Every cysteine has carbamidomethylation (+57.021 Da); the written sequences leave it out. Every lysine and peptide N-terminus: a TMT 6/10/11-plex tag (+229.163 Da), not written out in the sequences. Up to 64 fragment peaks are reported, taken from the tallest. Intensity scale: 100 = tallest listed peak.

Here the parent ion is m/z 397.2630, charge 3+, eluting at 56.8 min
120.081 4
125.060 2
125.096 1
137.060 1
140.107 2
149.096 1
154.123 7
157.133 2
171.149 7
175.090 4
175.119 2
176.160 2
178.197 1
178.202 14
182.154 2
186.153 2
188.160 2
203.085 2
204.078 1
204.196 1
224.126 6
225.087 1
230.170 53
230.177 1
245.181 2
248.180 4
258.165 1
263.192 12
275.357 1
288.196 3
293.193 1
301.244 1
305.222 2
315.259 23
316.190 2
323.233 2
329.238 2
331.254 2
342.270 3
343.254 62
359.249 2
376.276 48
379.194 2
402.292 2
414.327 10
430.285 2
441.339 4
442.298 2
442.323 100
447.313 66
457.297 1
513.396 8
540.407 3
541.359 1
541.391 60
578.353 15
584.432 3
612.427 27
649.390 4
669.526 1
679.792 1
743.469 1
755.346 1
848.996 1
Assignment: IVVAMAK
Match confidence: 99%
Not ruled out: none
Elemental formula: C49[13C]8H102N10[15N]2O12S | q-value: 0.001 | Source protein: Enoyl-CoA hydratase, mitochondrial (Echs1, Q8BH95) | Taxon: Mus musculus | Order not fixed by the main ion series: none
Assigned peaks:
175.09,internal-AM-CO
203.09,internal-AM
230.17,intact tag
315.26,a1
343.25,b1
359.25,y1-NH3
376.28,y1
414.33,a2
430.29,y2-NH3
442.32,b2
447.31,y2
513.40,a3
541.39,b3
578.35,y3
584.43,a4
612.43,b4
649.39,y4
743.47,b5

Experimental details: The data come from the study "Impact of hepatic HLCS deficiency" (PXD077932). Sample from Mus musculus. Digestion: trypsin. The instrument in this experiment was Orbitrap Fusion Lumos; ions were fragmented by HCD.